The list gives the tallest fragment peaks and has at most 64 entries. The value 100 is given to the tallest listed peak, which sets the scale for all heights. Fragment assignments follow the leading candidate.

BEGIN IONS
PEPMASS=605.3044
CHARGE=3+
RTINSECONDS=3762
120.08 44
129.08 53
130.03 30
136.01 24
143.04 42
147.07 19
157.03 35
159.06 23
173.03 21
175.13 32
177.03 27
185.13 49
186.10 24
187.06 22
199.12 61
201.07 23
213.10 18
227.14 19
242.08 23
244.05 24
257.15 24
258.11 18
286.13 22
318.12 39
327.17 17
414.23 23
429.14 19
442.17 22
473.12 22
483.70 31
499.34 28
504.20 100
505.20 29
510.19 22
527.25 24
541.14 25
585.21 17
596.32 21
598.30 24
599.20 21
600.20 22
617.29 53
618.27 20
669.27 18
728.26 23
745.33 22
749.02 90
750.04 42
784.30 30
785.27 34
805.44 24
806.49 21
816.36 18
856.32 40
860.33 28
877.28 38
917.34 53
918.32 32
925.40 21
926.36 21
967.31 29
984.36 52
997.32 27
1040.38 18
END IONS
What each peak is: y1 +K 147.07 | y5 504.20 | y6 +L 617.29 | y7 +Q 745.33 | y8 +D 860.33 | y9 +G 917.34 | b2 +AL 185.13 | b5 +QGE 499.34 | b6 +V 598.30 | b7 +A 669.27 | b8 +D 784.30 | y1-H2O 129.08 | y3-NH3 244.05 | y4-H2O 429.14 | a2 157.03 | y5 isotope 505.20 | y6 isotope 618.27 | y9 isotope 918.32
Candidate sequences:
1. ALQGEVADLGDQLGE[Carbamidomethyl]GGK	0.50

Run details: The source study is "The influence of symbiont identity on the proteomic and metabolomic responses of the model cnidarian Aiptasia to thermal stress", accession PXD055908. Source organism: Exaiptasia diaphana. Conditions of this sample: material: host tissue fraction (symbionts removed). The protein sample was treated with trypsin for digestion. Acquisition details: instrument Orbitrap Fusion Lumos, fragmentation HCD. Fragment tolerance: 0.5 m/z.